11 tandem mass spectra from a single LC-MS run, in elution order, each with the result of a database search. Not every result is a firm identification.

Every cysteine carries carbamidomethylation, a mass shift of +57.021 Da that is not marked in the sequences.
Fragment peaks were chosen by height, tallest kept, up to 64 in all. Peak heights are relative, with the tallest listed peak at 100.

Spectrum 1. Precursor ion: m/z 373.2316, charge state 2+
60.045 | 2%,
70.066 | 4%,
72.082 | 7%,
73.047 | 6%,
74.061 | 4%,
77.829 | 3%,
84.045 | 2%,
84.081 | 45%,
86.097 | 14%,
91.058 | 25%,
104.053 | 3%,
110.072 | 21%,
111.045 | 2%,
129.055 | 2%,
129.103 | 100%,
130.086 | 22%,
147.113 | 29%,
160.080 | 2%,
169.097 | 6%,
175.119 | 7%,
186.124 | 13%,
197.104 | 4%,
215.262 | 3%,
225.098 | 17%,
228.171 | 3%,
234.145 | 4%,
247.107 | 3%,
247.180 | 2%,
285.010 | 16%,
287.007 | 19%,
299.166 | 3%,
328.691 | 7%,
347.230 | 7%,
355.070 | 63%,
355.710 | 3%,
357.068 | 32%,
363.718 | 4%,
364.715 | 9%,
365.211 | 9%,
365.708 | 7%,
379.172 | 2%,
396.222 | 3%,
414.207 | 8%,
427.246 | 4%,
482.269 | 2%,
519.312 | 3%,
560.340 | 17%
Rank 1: unknown
Neutral mass: 744.449 Da

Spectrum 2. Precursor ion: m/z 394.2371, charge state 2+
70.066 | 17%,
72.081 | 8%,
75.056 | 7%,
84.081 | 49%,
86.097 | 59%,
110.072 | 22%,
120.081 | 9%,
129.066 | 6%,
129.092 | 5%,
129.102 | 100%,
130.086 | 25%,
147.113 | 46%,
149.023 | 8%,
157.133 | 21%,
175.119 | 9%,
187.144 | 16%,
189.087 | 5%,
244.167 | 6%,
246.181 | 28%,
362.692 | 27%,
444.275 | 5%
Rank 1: KQSTPVK
Confidence: 0.65
Neutral mass: 786.460 Da
Ion assignments:
129.102 y1-H2O+
84.081 immonium K-NH3
147.113 y1+
246.181 y2+
130.086 y1-NH3+
70.066 immonium P
72.081 immonium V
444.275 y4+

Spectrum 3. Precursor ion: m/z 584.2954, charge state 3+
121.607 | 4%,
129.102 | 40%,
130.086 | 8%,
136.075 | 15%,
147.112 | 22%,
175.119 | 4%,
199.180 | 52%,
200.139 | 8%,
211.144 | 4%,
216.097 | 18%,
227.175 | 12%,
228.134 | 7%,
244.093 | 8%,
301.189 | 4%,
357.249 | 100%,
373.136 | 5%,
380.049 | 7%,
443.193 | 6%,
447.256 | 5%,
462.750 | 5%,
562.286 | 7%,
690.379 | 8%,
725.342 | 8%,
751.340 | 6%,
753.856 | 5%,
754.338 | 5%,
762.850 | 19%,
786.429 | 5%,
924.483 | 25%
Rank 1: IIDQENNPHTNSQLK
Confidence: 0.90
Calculated monoisotopic mass: 1749.8646 Da
Neutral mass: 1749.864 Da
Ion assignments:
199.180 a2+
129.102 y1-H2O+
924.483 y8+
147.112 y1+
762.850 y13++
227.175 b2+
690.379 y6+
130.086 y1-NH3+
754.338 y13-NH3++
753.856 y13-H2O++
373.136 int. DQE
462.750 y8++

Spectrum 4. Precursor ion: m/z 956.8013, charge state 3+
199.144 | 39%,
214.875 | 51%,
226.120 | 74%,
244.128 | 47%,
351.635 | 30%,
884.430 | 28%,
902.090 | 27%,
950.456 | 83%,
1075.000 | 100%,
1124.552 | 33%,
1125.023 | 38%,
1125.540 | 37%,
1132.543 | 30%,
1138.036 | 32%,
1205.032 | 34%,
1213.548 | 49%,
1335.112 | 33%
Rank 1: no reliable match
Neutral mass: 2867.382 Da

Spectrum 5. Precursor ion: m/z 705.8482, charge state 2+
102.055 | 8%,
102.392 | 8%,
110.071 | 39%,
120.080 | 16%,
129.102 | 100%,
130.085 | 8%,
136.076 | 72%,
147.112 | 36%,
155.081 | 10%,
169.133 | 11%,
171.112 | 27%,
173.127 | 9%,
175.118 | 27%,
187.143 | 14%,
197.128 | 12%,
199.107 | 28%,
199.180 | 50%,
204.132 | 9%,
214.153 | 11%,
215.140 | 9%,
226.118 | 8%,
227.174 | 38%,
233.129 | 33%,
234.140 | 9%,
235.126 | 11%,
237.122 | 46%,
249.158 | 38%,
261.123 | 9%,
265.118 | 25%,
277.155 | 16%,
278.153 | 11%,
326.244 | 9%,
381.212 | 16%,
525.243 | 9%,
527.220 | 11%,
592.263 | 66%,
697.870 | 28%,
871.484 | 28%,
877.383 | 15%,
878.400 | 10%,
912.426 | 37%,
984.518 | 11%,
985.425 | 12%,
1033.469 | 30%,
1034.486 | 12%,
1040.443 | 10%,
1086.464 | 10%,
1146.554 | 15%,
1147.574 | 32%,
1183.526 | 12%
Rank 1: no confident match
Neutral mass: 1409.682 Da

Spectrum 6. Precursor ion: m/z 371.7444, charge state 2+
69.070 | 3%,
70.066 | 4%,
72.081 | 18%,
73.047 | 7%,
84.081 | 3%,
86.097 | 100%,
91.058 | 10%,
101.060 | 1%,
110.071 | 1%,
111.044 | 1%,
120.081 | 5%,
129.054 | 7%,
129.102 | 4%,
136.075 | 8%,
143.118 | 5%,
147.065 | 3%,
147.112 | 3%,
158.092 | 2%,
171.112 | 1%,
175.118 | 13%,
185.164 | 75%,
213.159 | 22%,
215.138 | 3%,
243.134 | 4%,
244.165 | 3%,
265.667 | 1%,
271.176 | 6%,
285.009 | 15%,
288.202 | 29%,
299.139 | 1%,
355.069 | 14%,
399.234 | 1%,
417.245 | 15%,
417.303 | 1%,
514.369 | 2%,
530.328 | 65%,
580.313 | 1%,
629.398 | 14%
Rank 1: no peptide assigned
Neutral mass: 741.474 Da

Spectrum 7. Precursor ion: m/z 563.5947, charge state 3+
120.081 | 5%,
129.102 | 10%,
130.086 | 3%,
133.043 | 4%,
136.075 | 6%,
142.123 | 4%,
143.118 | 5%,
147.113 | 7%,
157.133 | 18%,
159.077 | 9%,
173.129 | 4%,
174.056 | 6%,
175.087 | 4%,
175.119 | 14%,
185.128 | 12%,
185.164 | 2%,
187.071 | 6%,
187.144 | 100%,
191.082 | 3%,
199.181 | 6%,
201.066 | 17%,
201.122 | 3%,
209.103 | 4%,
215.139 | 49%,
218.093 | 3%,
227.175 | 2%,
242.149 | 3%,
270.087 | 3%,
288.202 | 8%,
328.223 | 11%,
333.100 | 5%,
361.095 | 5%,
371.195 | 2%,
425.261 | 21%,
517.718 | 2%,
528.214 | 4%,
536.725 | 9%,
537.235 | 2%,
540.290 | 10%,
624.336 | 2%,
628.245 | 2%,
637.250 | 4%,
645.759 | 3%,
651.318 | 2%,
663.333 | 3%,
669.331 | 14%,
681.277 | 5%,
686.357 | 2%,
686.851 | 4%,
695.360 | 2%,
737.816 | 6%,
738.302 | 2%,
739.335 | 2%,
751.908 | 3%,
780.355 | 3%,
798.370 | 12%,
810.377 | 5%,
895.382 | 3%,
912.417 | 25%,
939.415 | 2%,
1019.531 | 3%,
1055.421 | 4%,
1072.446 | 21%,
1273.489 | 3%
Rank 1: unknown
Neutral mass: 1687.762 Da

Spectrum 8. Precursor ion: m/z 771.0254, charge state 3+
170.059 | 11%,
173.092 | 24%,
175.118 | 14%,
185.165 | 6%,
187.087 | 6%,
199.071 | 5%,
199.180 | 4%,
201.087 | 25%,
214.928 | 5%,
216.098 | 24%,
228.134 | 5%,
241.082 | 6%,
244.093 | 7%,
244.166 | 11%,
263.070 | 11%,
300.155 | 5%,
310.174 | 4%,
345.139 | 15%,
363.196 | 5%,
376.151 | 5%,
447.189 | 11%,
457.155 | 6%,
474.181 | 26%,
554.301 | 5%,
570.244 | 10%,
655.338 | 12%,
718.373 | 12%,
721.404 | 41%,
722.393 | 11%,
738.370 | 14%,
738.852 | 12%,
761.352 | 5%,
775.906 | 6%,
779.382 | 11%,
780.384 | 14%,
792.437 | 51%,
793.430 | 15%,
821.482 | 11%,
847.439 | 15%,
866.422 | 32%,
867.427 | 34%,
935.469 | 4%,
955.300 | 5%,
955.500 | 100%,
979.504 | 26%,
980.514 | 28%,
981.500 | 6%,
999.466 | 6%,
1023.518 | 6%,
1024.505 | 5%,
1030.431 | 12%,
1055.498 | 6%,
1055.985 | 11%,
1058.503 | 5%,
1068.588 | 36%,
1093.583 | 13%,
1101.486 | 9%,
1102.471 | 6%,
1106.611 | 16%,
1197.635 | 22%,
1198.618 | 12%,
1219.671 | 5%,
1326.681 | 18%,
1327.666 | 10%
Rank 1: no confident match
Neutral mass: 2310.054 Da

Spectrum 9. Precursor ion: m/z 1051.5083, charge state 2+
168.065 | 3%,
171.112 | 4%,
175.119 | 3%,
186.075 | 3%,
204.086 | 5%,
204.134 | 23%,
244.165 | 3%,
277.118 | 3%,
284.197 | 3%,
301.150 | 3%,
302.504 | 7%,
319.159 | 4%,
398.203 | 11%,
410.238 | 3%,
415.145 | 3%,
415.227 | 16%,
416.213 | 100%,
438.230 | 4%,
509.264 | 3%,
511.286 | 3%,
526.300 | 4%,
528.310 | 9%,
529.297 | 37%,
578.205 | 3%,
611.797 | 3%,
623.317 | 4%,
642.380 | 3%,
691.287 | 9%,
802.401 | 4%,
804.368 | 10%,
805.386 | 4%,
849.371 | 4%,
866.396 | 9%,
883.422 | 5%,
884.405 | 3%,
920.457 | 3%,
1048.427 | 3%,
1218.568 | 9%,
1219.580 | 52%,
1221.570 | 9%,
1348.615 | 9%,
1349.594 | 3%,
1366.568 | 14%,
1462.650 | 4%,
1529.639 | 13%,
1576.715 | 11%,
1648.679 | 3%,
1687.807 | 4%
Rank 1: unidentified
Neutral mass: 2101.002 Da

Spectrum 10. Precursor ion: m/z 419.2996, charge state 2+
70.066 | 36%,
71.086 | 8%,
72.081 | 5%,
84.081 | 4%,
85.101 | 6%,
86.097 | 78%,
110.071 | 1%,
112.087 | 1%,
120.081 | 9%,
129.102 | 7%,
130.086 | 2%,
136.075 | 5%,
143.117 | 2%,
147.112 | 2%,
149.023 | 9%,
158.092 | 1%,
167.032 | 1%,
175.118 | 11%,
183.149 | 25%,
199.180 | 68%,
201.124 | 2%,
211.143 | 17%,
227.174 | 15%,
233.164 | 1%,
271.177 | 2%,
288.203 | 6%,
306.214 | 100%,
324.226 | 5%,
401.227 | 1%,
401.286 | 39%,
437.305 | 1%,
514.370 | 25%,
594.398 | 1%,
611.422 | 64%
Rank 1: LLPLIIR
Confidence: 0.65
Competing matches: IIPILLR (0.15)
Neutral mass: 836.585 Da
Ion assignments (first sequence):
306.214 y5++
86.097 immonium L/I
199.180 a2+
611.422 y5+
401.286 y3+
70.066 immonium P
183.149 int. LP-CO
514.370 y4+
211.143 int. LP
227.174 b2+
175.118 y1+
288.203 y2+
324.226 b3+
271.177 y2-NH3+
594.398 y5-NH3+
158.092 y1-NH3+
112.087 immonium R-NH3

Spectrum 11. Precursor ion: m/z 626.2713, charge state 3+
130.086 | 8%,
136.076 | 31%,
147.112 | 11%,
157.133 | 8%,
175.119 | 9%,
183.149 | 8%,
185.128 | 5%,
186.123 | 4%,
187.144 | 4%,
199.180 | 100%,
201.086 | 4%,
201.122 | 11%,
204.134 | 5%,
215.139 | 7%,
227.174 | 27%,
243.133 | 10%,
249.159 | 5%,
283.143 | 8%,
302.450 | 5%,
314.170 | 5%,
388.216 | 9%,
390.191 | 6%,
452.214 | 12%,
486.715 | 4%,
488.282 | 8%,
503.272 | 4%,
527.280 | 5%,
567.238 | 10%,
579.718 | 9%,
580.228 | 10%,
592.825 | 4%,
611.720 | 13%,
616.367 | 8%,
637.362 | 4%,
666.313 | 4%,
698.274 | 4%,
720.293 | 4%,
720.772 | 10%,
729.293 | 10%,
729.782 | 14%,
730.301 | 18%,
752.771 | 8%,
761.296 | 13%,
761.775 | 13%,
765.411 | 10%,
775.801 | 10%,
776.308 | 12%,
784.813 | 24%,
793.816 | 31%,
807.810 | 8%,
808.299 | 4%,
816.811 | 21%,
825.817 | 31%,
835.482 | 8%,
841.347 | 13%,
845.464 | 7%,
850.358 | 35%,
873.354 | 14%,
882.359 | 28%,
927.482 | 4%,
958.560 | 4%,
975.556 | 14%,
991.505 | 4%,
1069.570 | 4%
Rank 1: no confident match
Neutral mass: 1875.792 Da

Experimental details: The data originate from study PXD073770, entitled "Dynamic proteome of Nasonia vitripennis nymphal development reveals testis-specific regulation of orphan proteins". Source species: Nasonia vitripennis. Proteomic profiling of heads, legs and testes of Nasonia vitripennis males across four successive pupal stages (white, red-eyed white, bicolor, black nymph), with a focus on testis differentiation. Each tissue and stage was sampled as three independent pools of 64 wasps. The digest was prepared with trypsin. Acquisition was done on Q Exactive HF.